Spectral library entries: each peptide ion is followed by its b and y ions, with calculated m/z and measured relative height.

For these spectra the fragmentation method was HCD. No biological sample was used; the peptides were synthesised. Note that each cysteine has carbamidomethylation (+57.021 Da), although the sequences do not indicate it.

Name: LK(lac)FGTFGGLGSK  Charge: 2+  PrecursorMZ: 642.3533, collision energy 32
m/z 1170.62 intensidad 5 [y11]
m/z 993.54 intensidad 1 [b9]
m/z 970.50 intensidad 100 [y10]
m/z 880.46 intensidad 1 [b8]
m/z 823.43 intensidad 46 [b7]
m/z 823.43 intensidad 46 [y9]
m/z 766.41 intensidad 6 [b6]
m/z 766.41 intensidad 6 [y8]
m/z 665.36 intensidad 13 [y7]
m/z 619.34 intensidad 1 [b5]
m/z 585.81 intensidad 5 [y11++]
m/z 569.30 intensidad 1 [b11++]
m/z 518.30 intensidad 15 [b4]
m/z 518.29 intensidad 15 [y6]
m/z 497.27 intensidad 1 [b9++]
m/z 461.28 intensidad 9 [b3]
m/z 461.27 intensidad 9 [y5]
m/z 404.25 intensidad 7 [y4]
m/z 314.21 intensidad 65 [b2]
m/z 291.17 intensidad 10 [y3]
m/z 234.14 intensidad 4 [y2]
m/z 147.11 intensidad 9 [y1]

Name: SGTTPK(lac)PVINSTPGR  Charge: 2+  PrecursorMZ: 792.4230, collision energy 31
m/z 1409.73 intensidad 1 [b14]
m/z 1338.74 intensidad 3 [y12]
m/z 1237.69 intensidad 56 [y11]
m/z 1140.64 intensidad 5 [y10]
m/z 953.53 intensidad 1 [b9]
m/z 940.52 intensidad 100 [y9]
m/z 843.47 intensidad 2 [y8]
m/z 840.45 intensidad 1 [b8]
m/z 744.40 intensidad 8 [y7]
m/z 720.40 intensidad 1 [y13++]
m/z 669.87 intensidad 7 [y12++]
m/z 644.32 intensidad 3 [b6]
m/z 631.32 intensidad 12 [y6]
m/z 619.35 intensidad 48 [y11++]
m/z 570.82 intensidad 9 [y10++]
m/z 534.29 intensidad 1 [b10++]
m/z 517.27 intensidad 4 [y5]
m/z 477.27 intensidad 1 [b9++]
m/z 470.76 intensidad 4 [y9++]
m/z 444.21 intensidad 2 [b5]
m/z 430.24 intensidad 3 [y4]
m/z 371.19 intensidad 1 [b7++]
m/z 347.16 intensidad 5 [b4]
m/z 329.19 intensidad 14 [y3]
m/z 246.11 intensidad 9 [b3]
m/z 232.14 intensidad 2 [y2]
m/z 175.12 intensidad 7 [y1]
m/z 145.06 intensidad 2 [b2]

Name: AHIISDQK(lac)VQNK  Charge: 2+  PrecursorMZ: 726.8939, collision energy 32
m/z 1306.68 intensidad 1 [b11]
m/z 1244.68 intensidad 22 [y10]
m/z 1131.60 intensidad 29 [y9]
m/z 1018.52 intensidad 19 [y8]
m/z 931.48 intensidad 7 [y7]
m/z 816.46 intensidad 17 [y6]
m/z 691.38 intensidad 4 [y11++]
m/z 688.40 intensidad 4 [y5]
m/z 637.33 intensidad 12 [b6]
m/z 488.28 intensidad 16 [y4]
m/z 483.26 intensidad 6 [b8++]
m/z 389.21 intensidad 4 [y3]
m/z 322.19 intensidad 60 [b3]
m/z 261.16 intensidad 5 [y2]
m/z 209.10 intensidad 100 [b2]
m/z 147.11 intensidad 3 [y1]

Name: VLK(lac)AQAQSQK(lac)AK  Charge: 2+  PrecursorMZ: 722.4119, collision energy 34
m/z 1231.66 intensidad 32 [y10]
m/z 1031.55 intensidad 100 [y9]
m/z 960.51 intensidad 44 [y8]
m/z 832.45 intensidad 56 [y7]
m/z 761.42 intensidad 23 [y6]
m/z 633.36 intensidad 31 [y5]
m/z 616.34 intensidad 6 [y10++]
m/z 612.37 intensidad 3 [b5]
m/z 546.32 intensidad 7 [y4]
m/z 484.31 intensidad 7 [b4]
m/z 418.27 intensidad 22 [y3]
m/z 413.28 intensidad 55 [b3]
m/z 342.21 intensidad 6 [b6++]
m/z 218.15 intensidad 9 [y2]
m/z 213.16 intensidad 11 [b2]
m/z 147.11 intensidad 10 [y1]

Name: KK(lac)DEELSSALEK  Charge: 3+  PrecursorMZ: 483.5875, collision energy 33
m/z 815.41 intensidad 8 [b6]
m/z 747.42 intensidad 20 [y7]
m/z 702.33 intensidad 60 [b5]
m/z 634.34 intensidad 100 [y6]
m/z 573.29 intensidad 17 [b4]
m/z 547.31 intensidad 46 [y5]
m/z 460.28 intensidad 29 [y4]
m/z 444.25 intensidad 14 [b3]
m/z 389.24 intensidad 21 [y3]
m/z 351.67 intensidad 13 [b5++]
m/z 329.22 intensidad 20 [b2]
m/z 317.67 intensidad 5 [y6++]
m/z 276.16 intensidad 28 [y2]
m/z 147.11 intensidad 31 [y1]

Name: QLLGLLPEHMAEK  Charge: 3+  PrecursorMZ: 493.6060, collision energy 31
m/z 1237.66 intensidad 1 [y11]
m/z 1124.58 intensidad 3 [y10]
m/z 1067.56 intensidad 1 [y9]
m/z 954.47 intensidad 14 [y8]
m/z 841.39 intensidad 100 [y7]
m/z 744.33 intensidad 13 [y6]
m/z 666.85 intensidad 1 [b12++]
m/z 638.42 intensidad 1 [b6]
m/z 619.33 intensidad 13 [y11++]
m/z 615.29 intensidad 35 [y5]
m/z 562.79 intensidad 19 [y10++]
m/z 534.28 intensidad 6 [y9++]
m/z 525.34 intensidad 3 [b5]
m/z 478.23 intensidad 21 [y4]
m/z 477.74 intensidad 14 [y8++]
m/z 421.20 intensidad 98 [y7++]
m/z 412.26 intensidad 6 [b4]
m/z 355.23 intensidad 3 [b3]
m/z 347.19 intensidad 7 [y3]
m/z 308.15 intensidad 2 [y5++]
m/z 276.16 intensidad 13 [y2]
m/z 242.15 intensidad 21 [b2]
m/z 147.11 intensidad 27 [y1]

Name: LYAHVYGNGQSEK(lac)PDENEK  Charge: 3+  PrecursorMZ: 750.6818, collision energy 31
m/z 1765.79 intensidad 1 [y15]
m/z 1519.72 intensidad 2 [b13]
m/z 1332.59 intensidad 1 [y11]
m/z 1319.60 intensidad 12 [b12]
m/z 1275.57 intensidad 1 [y10]
m/z 1190.56 intensidad 1 [b11]
m/z 1147.51 intensidad 13 [y9]
m/z 1103.53 intensidad 1 [b10]
m/z 1060.48 intensidad 5 [y8]
m/z 1052.47 intensidad 1 [b18++]
m/z 975.47 intensidad 2 [b9]
m/z 931.44 intensidad 24 [y7]
m/z 918.45 intensidad 8 [b8]
m/z 866.40 intensidad 1 [b15++]
m/z 804.40 intensidad 4 [b7]
m/z 747.38 intensidad 8 [b6]
m/z 731.32 intensidad 100 [y6]
m/z 666.80 intensidad 1 [y11++]
m/z 660.30 intensidad 1 [b12++]
m/z 638.29 intensidad 1 [y10++]
m/z 634.27 intensidad 6 [y5]
m/z 595.78 intensidad 2 [b11++]
m/z 584.32 intensidad 13 [b5]
m/z 574.26 intensidad 3 [y9++]
m/z 552.27 intensidad 2 [b10++]
m/z 530.74 intensidad 1 [y8++]
m/z 519.24 intensidad 18 [y4]
m/z 488.24 intensidad 11 [b9++]
m/z 485.25 intensidad 13 [b4]
m/z 466.22 intensidad 4 [y7++]
m/z 459.73 intensidad 3 [b8++]
m/z 390.20 intensidad 9 [y3]
m/z 366.16 intensidad 21 [y6++]
m/z 277.15 intensidad 10 [b2]
m/z 276.16 intensidad 11 [y2]
m/z 147.11 intensidad 25 [y1]

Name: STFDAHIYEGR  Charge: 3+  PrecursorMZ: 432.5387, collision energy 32
m/z 960.45 intensidad 9 [y8]
m/z 845.43 intensidad 9 [y7]
m/z 774.39 intensidad 18 [y6]
m/z 659.28 intensidad 1 [b6]
m/z 637.33 intensidad 66 [y5]
m/z 604.79 intensidad 9 [y10++]
m/z 554.26 intensidad 85 [y9++]
m/z 524.25 intensidad 93 [y4]
m/z 480.73 intensidad 51 [y8++]
m/z 451.18 intensidad 1 [b4]
m/z 423.22 intensidad 100 [y7++]
m/z 387.70 intensidad 50 [y6++]
m/z 361.18 intensidad 28 [y3]
m/z 232.14 intensidad 43 [y2]
m/z 189.09 intensidad 44 [b2]
m/z 175.12 intensidad 28 [y1]

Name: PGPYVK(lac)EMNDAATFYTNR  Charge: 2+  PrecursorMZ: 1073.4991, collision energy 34
m/z 1203.54 intensidad 19 [b10]
m/z 974.47 intensidad 33 [b8]
m/z 700.34 intensidad 23 [y5]
m/z 553.27 intensidad 19 [y4]
m/z 514.27 intensidad 40 [b5]
m/z 415.20 intensidad 70 [b4]
m/z 252.13 intensidad 20 [b3]
m/z 175.12 intensidad 100 [y1]
m/z 155.08 intensidad 61 [b2]

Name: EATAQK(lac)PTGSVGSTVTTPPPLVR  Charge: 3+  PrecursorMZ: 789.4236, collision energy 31
m/z 1323.76 intensidad 2 [y13]
m/z 1224.69 intensidad 1 [y12]
m/z 1199.59 intensidad 1 [b12]
m/z 1167.67 intensidad 1 [y11]
m/z 1142.57 intensidad 3 [b11]
m/z 1043.50 intensidad 7 [b10]
m/z 979.59 intensidad 13 [y9]
m/z 956.47 intensidad 4 [b9]
m/z 933.52 intensidad 1 [y18++]
m/z 899.45 intensidad 1 [b8]
m/z 893.45 intensidad 2 [b18++]
m/z 880.53 intensidad 66 [y8]
m/z 794.40 intensidad 4 [b16++]
m/z 779.48 intensidad 29 [y7]
m/z 743.87 intensidad 2 [b15++]
m/z 701.35 intensidad 30 [b6]
m/z 678.43 intensidad 100 [y6]
m/z 662.39 intensidad 2 [y13++]
m/z 600.30 intensidad 10 [b12++]
m/z 581.38 intensidad 12 [y5]
m/z 571.79 intensidad 1 [b11++]
m/z 501.23 intensidad 13 [b5]
m/z 484.32 intensidad 7 [y4]
m/z 450.23 intensidad 6 [b8++]
m/z 387.27 intensidad 2 [y3]
m/z 373.17 intensidad 12 [b4]
m/z 339.72 intensidad 19 [y6++]
m/z 302.13 intensidad 14 [b3]
m/z 291.19 intensidad 2 [y5++]
m/z 274.19 intensidad 4 [y2]
m/z 201.09 intensidad 2 [b2]
m/z 175.12 intensidad 24 [y1]

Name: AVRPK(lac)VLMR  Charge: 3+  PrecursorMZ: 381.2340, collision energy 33
m/z 815.48 intensidad 55 [y6]
m/z 723.45 intensidad 6 [b6]
m/z 718.43 intensidad 18 [y5]
m/z 624.38 intensidad 27 [b5]
m/z 535.83 intensidad 63 [y8++]
m/z 518.31 intensidad 46 [y4]
m/z 486.29 intensidad 83 [y7++]
m/z 424.27 intensidad 2 [b4]
m/z 419.24 intensidad 75 [y3]
m/z 408.24 intensidad 20 [y6++]
m/z 362.23 intensidad 1 [b6++]
m/z 327.21 intensidad 26 [b3]
m/z 312.70 intensidad 2 [b5++]
m/z 306.16 intensidad 45 [y2]
m/z 210.13 intensidad 1 [y3++]
m/z 175.12 intensidad 100 [y1]
m/z 171.11 intensidad 10 [b2]
m/z 164.11 intensidad 3 [b3++]